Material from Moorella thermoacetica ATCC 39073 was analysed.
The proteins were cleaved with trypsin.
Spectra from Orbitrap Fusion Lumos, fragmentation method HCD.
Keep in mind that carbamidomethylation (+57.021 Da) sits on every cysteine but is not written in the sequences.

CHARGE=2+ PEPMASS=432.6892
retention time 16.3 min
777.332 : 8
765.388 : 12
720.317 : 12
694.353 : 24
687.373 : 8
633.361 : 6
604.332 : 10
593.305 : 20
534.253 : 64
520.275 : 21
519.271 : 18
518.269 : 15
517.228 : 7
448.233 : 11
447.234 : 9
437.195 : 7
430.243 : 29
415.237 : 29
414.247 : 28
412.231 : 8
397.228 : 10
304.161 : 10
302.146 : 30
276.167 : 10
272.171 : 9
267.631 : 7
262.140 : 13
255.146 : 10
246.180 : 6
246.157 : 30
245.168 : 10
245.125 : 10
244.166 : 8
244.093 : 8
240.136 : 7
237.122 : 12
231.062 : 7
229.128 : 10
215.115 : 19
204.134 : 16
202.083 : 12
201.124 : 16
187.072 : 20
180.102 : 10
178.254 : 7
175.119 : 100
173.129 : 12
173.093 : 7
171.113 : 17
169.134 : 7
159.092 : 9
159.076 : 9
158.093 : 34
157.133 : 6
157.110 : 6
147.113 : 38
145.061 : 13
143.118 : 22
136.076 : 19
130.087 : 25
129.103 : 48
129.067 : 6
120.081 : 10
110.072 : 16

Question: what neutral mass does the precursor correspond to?
First m/z − 1.00728, then × 2: 863.364 Da.

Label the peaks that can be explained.
145.061 is b2; 157.110 is y1-H2O; 158.093 is y1-NH3; 175.119 is y1; 202.083 is b3; 244.093 is internal-GGE; 267.631 is y4^2; 437.195 is y3; 517.228 is y4-NH3; 534.253 is y4; 720.317 is y6; 777.332 is y7

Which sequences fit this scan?
* SGGEPMMR: 98%